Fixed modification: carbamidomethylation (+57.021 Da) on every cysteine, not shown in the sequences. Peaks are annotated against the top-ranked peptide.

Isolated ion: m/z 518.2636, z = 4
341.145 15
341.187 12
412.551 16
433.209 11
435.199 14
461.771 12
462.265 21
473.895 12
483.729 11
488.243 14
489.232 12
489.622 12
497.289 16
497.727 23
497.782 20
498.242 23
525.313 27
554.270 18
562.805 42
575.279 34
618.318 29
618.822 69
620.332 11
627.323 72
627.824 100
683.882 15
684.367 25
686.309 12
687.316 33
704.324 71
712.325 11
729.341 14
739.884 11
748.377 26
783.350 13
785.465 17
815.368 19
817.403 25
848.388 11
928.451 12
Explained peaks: 341.187 -> b3, 461.771 -> y7²⁺, 488.243 -> b4, 497.289 -> y8²⁺, 525.313 -> y4, 562.805 -> y9²⁺, 575.279 -> b5, 618.318 -> y10-H2O²⁺, 618.822 -> y10-NH3²⁺, 627.323 -> y10²⁺, 627.824 -> y10²⁺ M+1, 683.882 -> y11²⁺, 686.309 -> b6-H2O, 704.324 -> b6, 739.884 -> y12-NH3²⁺, 748.377 -> y12²⁺, 785.465 -> y6, 817.403 -> b7, 928.451 -> b8-H2O
Peptide matches:
- KPDFSEIEMAHFIHQIK (99%)
Formula: C95H144N24O26S; Calculated monoisotopic mass: 2069.0404 Da; Mass error: -7.3 ppm; Precursor neutral mass: 2069.025 Da; Residues whose order the peaks leave open: K1-D3, F12-I13, H14-K17

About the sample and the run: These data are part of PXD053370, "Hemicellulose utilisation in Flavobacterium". Source organism: Flavobacterium sp. F52. Sample conditions: strain: DSM2064 (UW101); material: whole cells; medium: minimal A medium with xyloglucan. For digestion, trypsin was used. MS used: Orbitrap Fusion.